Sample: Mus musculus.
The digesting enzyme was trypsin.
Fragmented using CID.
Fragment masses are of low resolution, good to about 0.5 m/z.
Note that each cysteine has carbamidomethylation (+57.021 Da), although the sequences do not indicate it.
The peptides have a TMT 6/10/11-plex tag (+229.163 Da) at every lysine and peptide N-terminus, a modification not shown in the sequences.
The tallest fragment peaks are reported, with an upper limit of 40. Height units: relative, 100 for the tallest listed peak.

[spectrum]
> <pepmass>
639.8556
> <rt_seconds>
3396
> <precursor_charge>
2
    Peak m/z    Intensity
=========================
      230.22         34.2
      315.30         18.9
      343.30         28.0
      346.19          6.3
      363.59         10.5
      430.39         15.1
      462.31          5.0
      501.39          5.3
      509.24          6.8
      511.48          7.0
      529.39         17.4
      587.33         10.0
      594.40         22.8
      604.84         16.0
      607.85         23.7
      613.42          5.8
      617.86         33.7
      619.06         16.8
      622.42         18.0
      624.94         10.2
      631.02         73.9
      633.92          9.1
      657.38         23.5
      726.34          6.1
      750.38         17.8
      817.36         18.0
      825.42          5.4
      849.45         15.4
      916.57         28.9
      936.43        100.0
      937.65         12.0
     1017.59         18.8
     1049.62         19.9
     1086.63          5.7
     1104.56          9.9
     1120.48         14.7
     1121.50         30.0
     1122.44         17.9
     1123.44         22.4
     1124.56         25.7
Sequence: ISVQCVTSR
Assignment confidence: 0.99
Alternative assignments: none close
Calculated monoisotopic mass: 1277.6965 Da
Precursor error: +0.1 ppm
Share of listed intensity explained: 55%
Cleavages seen: 8 of 8
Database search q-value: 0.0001
From protein: RIMS-binding protein 2 (Rimbp2, Q80U40)
Protein positions: 380-388
Measured neutral mass: 1277.697 Da
Fragment matches:
462.31: y4
622.42: y5
750.38: y6
849.45: y7
936.43: y8
343.30: b1
430.39: b2
529.39: b3
657.38: b4
817.36: b5
916.57: b6
1017.59: b7
1104.56: b8
346.19: y3-NH3
511.48: b3-H2O
1086.63: b8-H2O
315.30: a1
501.39: a3
631.02: precursor-H2O²⁺